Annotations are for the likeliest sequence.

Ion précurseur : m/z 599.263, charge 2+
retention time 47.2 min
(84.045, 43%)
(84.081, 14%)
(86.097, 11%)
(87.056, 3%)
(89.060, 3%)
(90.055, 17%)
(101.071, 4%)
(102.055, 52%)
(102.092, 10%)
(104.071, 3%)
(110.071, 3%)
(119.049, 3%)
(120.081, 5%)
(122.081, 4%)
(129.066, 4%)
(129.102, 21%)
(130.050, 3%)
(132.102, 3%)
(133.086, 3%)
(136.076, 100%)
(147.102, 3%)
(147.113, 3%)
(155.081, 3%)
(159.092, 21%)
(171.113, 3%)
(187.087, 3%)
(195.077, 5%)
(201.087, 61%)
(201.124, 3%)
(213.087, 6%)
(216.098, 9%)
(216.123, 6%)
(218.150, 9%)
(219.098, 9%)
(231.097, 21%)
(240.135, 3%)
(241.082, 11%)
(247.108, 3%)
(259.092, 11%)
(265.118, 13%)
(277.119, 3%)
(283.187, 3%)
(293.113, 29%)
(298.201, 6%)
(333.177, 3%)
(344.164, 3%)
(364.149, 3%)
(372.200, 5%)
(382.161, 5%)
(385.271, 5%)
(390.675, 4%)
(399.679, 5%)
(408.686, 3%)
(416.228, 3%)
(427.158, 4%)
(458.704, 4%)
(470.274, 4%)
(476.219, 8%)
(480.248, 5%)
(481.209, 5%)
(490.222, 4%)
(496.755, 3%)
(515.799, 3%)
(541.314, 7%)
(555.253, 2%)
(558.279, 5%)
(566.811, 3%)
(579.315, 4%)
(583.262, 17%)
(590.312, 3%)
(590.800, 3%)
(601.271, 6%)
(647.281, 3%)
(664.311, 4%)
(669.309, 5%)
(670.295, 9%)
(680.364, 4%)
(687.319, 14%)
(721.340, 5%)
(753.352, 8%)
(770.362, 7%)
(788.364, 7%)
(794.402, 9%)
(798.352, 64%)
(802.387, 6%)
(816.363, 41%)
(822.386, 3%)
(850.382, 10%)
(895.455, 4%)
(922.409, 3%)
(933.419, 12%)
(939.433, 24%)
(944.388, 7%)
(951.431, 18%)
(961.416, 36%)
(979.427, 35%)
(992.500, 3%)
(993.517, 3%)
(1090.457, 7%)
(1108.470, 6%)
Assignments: 84.05 (imm(E-H2O)) | 90.06 (y1) | 101.07 (imm(Q)) | 102.06 (a1) | 136.08 (imm(Y)) | 159.09 (imm(W)) | 201.09 (y2-H2O) | 216.10 (int(SQ)) | 219.10 (y2) | 231.10 (a2) | 241.08 (b2-H2O) | 259.09 (b2) | 265.12 (int(YE-CO)) | 293.11 (int(YE)) | 364.15 (y3-H2O) | 372.20 (int(RSQ)) | 382.16 (y3) | 399.68 (b6-H2O++) | 408.69 (b6++) | 427.16 (b3-H2O) | 481.21 (b7-H2O++) | 490.22 (b7++) | 558.28 (int(WRSQ)) | 583.26 (b4-H2O) | 601.27 (b4) | 670.30 (b5-H2O) | 753.35 (y6) | 788.36 (a6) | 798.35 (b6-H2O) | 816.36 (b6) | 922.41 (y7-NH3) | 939.43 (y7) | 951.43 (a7) | 961.42 (b7-H2O) | 979.43 (b7) | 1090.46 (b8-H2O) | 1108.47 (b8)
Peptide: EEWRSQYEA
Assignment confidence: high
Molecular formula: C52H72N14O19
Share of listed intensity explained: 69%
Source protein: TRAF3-interacting JNK-activating modulator (TRAF3IP3, Q9Y228)
Order taken from the database: S5-Q6

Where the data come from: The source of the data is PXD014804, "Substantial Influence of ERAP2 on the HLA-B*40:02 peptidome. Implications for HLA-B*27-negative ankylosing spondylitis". Source organism: Homo sapiens. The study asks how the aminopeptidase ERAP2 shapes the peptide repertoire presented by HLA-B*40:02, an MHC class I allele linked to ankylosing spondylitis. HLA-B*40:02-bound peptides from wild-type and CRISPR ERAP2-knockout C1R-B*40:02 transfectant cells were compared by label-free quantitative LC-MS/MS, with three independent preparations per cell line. Sample conditions: strain: HMy2.C1R transfected with HLA-B*40:02; material: B lymphoblastoid cells; extract: HLA class I-bound peptides (W6/32 immunoaffinity, acid elution). A protease was not used on the sample before the peptides were measured. Mass spectrometer Q Exactive, fragmentation HCD.